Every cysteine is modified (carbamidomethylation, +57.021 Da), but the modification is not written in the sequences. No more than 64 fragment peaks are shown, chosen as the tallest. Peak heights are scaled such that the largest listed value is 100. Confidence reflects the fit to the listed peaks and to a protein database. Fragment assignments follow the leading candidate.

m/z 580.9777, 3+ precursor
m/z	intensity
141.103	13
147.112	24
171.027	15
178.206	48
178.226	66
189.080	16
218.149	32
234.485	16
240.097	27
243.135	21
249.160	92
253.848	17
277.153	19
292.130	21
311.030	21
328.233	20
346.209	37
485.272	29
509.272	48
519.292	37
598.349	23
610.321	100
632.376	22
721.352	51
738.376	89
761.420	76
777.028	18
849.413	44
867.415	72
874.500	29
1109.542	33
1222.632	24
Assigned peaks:
147.112  y(1)
218.149  y(2)
243.135  int LE
249.160  a(2)
277.153  b(2)
292.130  int YQ
346.209  y(3)
485.272  int K[+114.0429]LE
509.272  y(4)
519.292  b(3)
610.321  y(5)
632.376  b(4)
721.352  y(6)-NH3
738.376  y(6)
761.420  b(5)
849.413  y(7)-H2O
867.415  y(7)
874.500  b(6)
1109.542  y(9)
1222.632  y(10)
Peptide call: LYK[+114.0429]LELEQTYQAK, 0.99
Modifications: a diglycine remnant of ubiquitin on K3
Monoisotopic mass: 1739.9094 Da
Mass error: +1.1 ppm
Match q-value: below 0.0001
From protein: Lamin-B2 (LMNB2, Q03252)
Residues: 273-285
Taxon: Homo sapiens
Precursor neutral mass: 1739.911 Da
Order taken from the database: L1-Y2

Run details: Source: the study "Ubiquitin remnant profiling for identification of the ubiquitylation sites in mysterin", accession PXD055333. Taxonomy: Homo sapiens. The sample: strain: HEK293T; material: cells; genotype: mysterin ATPase mutant (K2426A/K2775A) overexpression; extract: K-ε-GG ubiquitin remnant peptide enrichment. Proteins were cut into peptides with trypsin. These are HCD spectra acquired on Orbitrap Fusion Lumos.